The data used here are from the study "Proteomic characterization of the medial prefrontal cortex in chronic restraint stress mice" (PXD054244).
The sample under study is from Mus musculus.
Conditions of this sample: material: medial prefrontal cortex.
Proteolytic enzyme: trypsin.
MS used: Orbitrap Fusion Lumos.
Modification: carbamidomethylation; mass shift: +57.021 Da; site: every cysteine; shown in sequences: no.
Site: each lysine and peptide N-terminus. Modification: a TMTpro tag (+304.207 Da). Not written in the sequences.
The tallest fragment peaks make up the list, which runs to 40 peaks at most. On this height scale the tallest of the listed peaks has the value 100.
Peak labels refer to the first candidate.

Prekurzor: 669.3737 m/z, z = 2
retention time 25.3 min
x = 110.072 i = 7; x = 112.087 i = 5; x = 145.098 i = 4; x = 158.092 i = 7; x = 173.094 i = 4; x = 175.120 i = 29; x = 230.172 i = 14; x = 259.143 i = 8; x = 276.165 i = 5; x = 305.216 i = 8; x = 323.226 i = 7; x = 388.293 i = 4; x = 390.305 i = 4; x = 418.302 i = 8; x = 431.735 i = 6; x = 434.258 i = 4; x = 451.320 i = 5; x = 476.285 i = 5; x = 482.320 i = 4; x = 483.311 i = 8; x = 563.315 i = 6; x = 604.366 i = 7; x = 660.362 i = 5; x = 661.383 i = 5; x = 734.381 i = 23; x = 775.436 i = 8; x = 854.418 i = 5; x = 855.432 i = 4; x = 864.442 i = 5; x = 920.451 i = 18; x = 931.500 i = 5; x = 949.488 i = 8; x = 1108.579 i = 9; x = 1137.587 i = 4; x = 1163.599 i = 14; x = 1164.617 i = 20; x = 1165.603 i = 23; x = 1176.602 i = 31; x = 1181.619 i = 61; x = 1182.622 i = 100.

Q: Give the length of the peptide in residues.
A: A total of 10 residues.

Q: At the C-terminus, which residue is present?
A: R (arginine).

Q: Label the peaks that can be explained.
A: 112.087 immonium R-NH3, 158.092 y1-NH3, 175.120 y1, 259.143 y2-NH3, 276.165 y2, 305.216 intact tag, 390.305 a1, 418.302 b1, 476.285 y4, 563.315 y5, 604.366 b3, 660.362 parent-H2O²⁺, 661.383 b4, 734.381 y7, 775.436 b5, 920.451 y9, 931.500 b7-H2O, 949.488 b7

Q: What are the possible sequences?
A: LGEGNSSITR [99%]

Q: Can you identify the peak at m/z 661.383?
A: m/z 661.383, ion b4, the first 4 residues (LGEG), charge 1+.

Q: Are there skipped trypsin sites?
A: None.

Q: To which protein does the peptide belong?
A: Sorting nexin-32 (Snx32, Q80ZJ7), residues 105 to 114.

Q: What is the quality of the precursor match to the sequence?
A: The expected m/z is 669.3708, making the error +4.3 ppm.